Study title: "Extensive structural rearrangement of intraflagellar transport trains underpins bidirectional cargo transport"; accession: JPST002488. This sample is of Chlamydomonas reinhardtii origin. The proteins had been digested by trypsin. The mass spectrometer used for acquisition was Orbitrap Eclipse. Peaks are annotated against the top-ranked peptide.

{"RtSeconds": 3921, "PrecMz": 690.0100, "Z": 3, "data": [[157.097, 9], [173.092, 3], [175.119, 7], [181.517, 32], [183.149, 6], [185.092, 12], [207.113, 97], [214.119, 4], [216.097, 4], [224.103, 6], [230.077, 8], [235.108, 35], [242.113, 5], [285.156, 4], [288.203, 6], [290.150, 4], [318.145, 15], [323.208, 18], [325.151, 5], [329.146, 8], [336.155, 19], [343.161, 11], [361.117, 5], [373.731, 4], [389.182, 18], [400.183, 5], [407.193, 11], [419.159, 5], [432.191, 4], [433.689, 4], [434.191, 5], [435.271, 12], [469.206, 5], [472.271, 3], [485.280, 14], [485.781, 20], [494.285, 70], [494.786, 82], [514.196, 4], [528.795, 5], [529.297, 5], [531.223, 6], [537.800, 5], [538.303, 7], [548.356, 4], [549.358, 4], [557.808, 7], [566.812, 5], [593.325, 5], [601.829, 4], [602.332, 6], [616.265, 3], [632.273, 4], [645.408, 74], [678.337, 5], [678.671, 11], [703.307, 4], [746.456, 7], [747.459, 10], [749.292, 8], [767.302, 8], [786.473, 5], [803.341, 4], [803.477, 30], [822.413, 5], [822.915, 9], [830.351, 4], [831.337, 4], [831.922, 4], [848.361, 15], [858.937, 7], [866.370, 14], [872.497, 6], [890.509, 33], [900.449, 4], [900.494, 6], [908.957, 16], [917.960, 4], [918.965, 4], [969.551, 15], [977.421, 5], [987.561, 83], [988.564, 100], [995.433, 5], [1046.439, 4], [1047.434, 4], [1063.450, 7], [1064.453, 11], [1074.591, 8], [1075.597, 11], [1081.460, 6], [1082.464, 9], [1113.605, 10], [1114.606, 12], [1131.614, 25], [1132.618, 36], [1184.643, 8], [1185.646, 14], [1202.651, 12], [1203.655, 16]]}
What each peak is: 175.119 y1 | 288.203 y2 | 435.271 y3 | 548.356 y4 | 645.408 y5 | 323.208 y5++ | 746.456 y6 | 373.731 y6++ | 803.477 y7 | 890.509 y8 | 987.561 y9 | 494.285 y9++ | 1074.591 y10 | 537.800 y10++ | 1131.614 y11 | 1202.651 y12 | 601.829 y12++ | 235.108 b2 | 336.155 b3 | 407.193 b4 | 767.302 b7 | 866.370 b8 | 1081.460 b11 | 872.497 y8-H2O | 969.551 y9-H2O | 485.280 y9-H2O++ | 528.795 y10-H2O++ | 1113.605 y11-H2O | 1184.643 y12-H2O | 822.413 y16-H2O++ | 318.145 b3-H2O | 389.182 b4-H2O | 749.292 b7-H2O | 848.361 b8-H2O | 1063.450 b11-H2O | 207.113 a2 | 157.097 int(SP-CO) | 173.092 int(TA) | 185.092 int(SP) | 214.119 int(NV) | 216.097 int(AGS) | 224.103 int(GSP-H2O) | 230.077 int(DN) | 242.113 int(GSP) | 285.156 int(NVA) | 329.146 int(DNV) | 343.161 int(PSGT) | 361.117 int(MDN) | 400.183 int(DNVA) | 419.159 int(TAMD) | 494.786 y9++ isotope | 529.297 y10-H2O++ isotope | 602.332 y12++ isotope | 822.915 y16-H2O++ isotope | 988.564 y9 isotope | 1075.597 y10 isotope | 1114.606 y11-H2O isotope | 1203.655 y12 isotope
Assignment: SFTAMDNVAGSPSGTPLFIR (confidence 0.99)
Monoisotopic mass: 2067.0095 Da
Bond coverage: 16 of 19
Protein match: Fibrocystin-L (CHLRE_07g340450v5, A0A2K3DKH4)
Species: Chlamydomonas reinhardtii
Order not fixed by the main ion series: S1-F2, M5-N7